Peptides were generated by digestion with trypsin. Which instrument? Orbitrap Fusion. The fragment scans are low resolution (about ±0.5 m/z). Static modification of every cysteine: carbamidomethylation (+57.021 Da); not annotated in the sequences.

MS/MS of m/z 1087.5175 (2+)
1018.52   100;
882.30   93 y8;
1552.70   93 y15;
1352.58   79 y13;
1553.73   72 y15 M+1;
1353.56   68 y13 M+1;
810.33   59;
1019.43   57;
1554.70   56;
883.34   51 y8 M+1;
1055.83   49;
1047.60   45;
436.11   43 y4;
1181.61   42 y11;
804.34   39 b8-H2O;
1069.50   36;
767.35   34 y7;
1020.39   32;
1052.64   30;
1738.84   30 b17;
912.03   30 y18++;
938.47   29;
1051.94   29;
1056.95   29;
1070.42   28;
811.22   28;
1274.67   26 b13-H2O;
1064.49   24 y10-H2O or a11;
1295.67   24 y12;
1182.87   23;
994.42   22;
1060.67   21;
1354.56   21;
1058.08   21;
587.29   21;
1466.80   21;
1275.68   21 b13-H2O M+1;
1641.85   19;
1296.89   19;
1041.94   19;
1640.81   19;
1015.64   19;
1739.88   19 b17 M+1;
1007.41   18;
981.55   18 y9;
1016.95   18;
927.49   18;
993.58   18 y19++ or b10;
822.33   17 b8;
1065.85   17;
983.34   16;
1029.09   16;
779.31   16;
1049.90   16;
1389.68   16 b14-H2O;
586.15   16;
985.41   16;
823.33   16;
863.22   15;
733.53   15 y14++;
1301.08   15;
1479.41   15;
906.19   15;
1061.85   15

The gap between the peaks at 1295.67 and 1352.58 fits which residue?
A gap of 56.91 fits glycine (G), residue mass 57.02.

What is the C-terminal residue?
Arginine (R).

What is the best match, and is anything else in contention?
1. TSYGNVSLGNVTVDM(+15.99)AIGGM(+15.99)R | almost certain, 99%

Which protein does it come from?
Citrate synthase (KP509_34G074100, A0A8T2QLN8), residues 55 to 75.